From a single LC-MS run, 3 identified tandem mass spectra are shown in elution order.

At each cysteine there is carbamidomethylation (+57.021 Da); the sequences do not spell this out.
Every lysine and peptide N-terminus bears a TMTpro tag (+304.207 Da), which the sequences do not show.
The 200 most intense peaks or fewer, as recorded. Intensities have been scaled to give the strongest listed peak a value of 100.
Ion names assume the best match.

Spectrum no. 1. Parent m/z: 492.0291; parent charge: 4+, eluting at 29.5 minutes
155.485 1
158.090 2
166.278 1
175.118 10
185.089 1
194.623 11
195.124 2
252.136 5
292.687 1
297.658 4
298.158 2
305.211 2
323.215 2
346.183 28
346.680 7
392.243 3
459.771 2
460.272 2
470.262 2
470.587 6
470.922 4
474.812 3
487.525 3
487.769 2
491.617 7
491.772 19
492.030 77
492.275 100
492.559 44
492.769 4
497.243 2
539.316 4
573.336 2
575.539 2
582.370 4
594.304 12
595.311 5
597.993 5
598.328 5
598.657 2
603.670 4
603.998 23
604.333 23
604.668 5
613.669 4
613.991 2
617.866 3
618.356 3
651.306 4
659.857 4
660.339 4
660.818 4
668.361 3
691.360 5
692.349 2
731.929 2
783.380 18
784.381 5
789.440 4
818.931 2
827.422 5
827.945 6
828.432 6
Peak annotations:
y(1) +R	175.118
y(3)^2 +GR	194.623
y(4)^2 +D	252.136
b(4)^2	474.812
b(8)^2	617.866
b(10)^2 +LD	731.929
b(11)^2 +D	789.440
y(1)-NH3	158.090
prec-H2O^4	487.525
prec-NH3^4	487.769
prec^4	492.030
cleaved tag	305.211
y(3)^2 13C	195.124
Possible peptides:
1. KGPGAGSALDDGRR (confidence 0.90)
Chemical formula: C70[13C]14H143N23[15N]4O26; Explained intensity: 23%; Residues whose order the peaks leave open: K1-G4, A5-A8, L9-D10, G12-R13

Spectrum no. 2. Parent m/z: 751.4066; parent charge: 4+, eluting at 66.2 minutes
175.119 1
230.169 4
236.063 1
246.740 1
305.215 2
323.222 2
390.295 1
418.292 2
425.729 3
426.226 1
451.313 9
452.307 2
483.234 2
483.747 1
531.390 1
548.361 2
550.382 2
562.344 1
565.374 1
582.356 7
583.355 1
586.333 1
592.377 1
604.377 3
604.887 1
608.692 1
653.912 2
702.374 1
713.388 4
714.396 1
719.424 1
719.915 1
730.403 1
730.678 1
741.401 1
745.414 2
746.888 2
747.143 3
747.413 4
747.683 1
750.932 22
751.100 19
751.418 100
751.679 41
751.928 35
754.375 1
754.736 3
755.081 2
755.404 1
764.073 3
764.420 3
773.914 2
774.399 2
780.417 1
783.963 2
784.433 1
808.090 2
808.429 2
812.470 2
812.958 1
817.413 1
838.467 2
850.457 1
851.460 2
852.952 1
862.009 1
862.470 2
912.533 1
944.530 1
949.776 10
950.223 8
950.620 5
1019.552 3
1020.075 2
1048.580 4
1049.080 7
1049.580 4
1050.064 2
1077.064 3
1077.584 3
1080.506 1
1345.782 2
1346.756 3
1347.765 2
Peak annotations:
y(1) +K	451.313
y(2) +M	582.356
y(3) +M	713.388
y(4) +H	850.457
y(4)^2	425.729
y(6) +DD	1080.506
b(1) +I	418.292
b(2) +I	531.390
b(5)^2 +EKD	604.377
b(6)^2 +V	653.912
b(7)^2 +M	719.424
b(8)^2 +E	783.963
b(9)^2 +G	812.470
b(10)^2 +V	862.009
b(11)^2 +T	912.533
b(13)^2 +VD	1019.552
b(14)^2 +D	1077.064
b(15)^3 +H	764.073
a(1)	390.295
prec-H2O^4	746.888
prec-NH3^4	747.143
cleaved tag	305.215
y(2) 13C	583.355
y(3) 13C	714.396
Possible peptides:
1. IIEKDVMEGVTVDDHMMK (confidence 0.99)
Chemical formula: C112[13C]21H223N25[15N]6O39S3; Explained intensity: 15%; Residues whose order the peaks leave open: E3-D5

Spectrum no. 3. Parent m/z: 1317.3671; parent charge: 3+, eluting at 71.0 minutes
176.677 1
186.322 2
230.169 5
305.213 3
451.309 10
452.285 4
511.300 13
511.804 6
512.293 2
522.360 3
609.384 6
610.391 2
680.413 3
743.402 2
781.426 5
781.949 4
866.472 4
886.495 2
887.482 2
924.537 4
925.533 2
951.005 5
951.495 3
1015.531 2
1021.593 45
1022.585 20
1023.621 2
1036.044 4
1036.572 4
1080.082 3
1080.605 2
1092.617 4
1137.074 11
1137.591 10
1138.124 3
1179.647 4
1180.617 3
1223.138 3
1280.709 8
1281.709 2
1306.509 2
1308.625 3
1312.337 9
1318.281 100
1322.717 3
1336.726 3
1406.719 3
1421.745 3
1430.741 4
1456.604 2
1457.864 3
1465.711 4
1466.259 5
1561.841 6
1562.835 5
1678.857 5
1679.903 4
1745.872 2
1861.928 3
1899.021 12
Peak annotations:
y(1) +K	451.309
y(2) +A	522.360
y(3) +S	609.384
y(4) +A	680.413
y(6) +PF	924.537
y(7) +P	1021.593
y(7)^2	511.300
y(8) +A	1092.617
y(9) +S	1179.647
y(10) +T	1280.709
b(1) +F	452.285
b(4) +SGF	743.402
b(8)	1015.531
b(11) +GGK	1561.841
b(11)^2	781.426
b(13)^2 +PL	886.495
b(14)^2 +E	951.005
y(16)-H2O	1861.928
y(20)-H2O^2	1137.591
cleaved tag	305.213
y(7)^2 13C	511.804
y(3) 13C	610.391
y(6) 13C	925.533
y(10) 13C	1281.709
b(11) 13C	1562.835
Possible peptides:
1. FSGFGSGAGGKPLEGLSNGNNITSAPPFASAK (confidence 0.90)
Chemical formula: C158[13C]21H280N40[15N]6O53; Explained intensity: 39%; Residues whose order the peaks leave open: S2-F4, G5-A8, G9-K11, P12-L13, G15-I22, P27-F28

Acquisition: Species listed for the study: Homo sapiens and Bos taurus. Tryptic digests labelled with TMTpro, quenched/treated with Tris, hydroxylamine or methylamine (or methanol, ammonium hydroxide for protein mix, 3 h); channels pooled and phosphopeptides enriched with magnetic Zr IMAC beads; LC-MS/MS on Orbitrap Ascend. Conditions of this sample: strain: Expi293; material: cell line tryptic peptides; treatment: Tris quench. The peptides come from proteins digested with trypsin. Fragmentation: HCD; instrument: Orbitrap Ascend.